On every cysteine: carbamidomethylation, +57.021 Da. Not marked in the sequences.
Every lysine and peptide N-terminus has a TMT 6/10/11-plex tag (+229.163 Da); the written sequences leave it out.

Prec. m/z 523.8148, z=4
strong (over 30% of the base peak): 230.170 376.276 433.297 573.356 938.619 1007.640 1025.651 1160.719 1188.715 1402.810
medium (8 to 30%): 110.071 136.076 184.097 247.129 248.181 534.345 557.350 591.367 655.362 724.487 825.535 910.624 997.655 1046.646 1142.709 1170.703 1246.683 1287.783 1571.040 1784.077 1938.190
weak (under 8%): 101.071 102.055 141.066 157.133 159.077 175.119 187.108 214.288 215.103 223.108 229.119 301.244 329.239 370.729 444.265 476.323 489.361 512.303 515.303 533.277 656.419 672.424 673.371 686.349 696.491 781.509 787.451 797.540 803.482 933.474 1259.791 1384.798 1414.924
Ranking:
1. KHTLSYVDVGTGK, probability 99%
Calculated monoisotopic mass: 2091.2297 Da
Mass error: +0.2 ppm
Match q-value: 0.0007
Residues the ladder does not order: K1-H2
Assignments:
110.071  H immonium
136.076  Y immonium
141.066  int(GT-H2O)
159.077  int(GT)
187.108  int(VD-CO)
215.103  int(VD)
230.170  cleaved tag
376.276  y1
433.297  y2
534.345  y3
573.356  y4-H2O
591.367  y4
672.424  y5-H2O
696.491  a2
724.487  b2
787.451  y6-H2O
797.540  a3
825.535  b3
910.624  a4
938.619  b4
997.655  a5
1007.640  b5-H2O
1025.651  b5
1160.719  a6
1170.703  b6-H2O
1188.715  b6
1259.791  a7
1287.783  b7
1384.798  b8-H2O
1402.810  b8

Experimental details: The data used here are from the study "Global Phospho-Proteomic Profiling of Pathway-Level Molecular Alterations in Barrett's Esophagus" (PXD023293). Material from Homo sapiens was analysed. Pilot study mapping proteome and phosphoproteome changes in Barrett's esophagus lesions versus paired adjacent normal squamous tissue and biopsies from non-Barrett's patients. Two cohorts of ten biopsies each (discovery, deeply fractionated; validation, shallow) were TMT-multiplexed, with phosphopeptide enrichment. Conditions of this sample: material: esophageal biopsy; multiplexed: Barrett's esophagus, paired adjacent normal and non-Barrett's control biopsies. The peptides result from digestion with trypsin. Data acquired on Q Exactive HF-X. Processing: isotope clusters collapsed and converted to charge 1; other peaks left as measured.